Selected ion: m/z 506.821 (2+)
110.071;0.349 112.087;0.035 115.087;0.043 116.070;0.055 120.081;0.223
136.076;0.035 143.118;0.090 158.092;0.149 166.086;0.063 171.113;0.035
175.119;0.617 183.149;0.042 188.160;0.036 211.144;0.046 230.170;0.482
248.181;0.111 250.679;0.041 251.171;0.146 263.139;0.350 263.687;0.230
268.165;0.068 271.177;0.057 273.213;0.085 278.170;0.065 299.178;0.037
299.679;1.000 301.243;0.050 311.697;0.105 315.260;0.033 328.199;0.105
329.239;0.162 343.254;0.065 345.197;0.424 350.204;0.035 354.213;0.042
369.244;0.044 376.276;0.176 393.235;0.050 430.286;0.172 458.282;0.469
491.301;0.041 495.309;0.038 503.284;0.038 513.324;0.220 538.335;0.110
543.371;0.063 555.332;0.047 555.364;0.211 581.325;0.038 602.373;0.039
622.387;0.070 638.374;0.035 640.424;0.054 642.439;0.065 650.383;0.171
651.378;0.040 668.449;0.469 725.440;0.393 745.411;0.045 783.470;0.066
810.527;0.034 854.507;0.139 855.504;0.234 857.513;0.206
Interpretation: [TMT6plex]-DIPLGIR
Estimated confidence: very strong, 98%
Mods: a TMT 6/10/11-plex tag on the N-terminus; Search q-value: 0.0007; From protein: Nuclear protein localization protein 4 homolog (Nploc4, Q9ES54); Protein positions: 261-267; Species: Rattus norvegicus; Precursor neutral mass: 1011.627 Da
Peaks accounted for:
175.119  y1
555.364  y5
668.449  y6
345.197  b1
458.282  b2
555.332  b3
725.440  b5
158.092  y1-NH3
271.177  y2-NH3
328.199  y3-NH3
538.335  y5-NH3
430.286  a2
268.165  internal PLG
112.087  imm(R-NH3)
230.170  whole tag

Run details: This sample is of Rattus norvegicus origin. Protein digestion was performed with trypsin. Data were collected on LTQ Orbitrap Elite.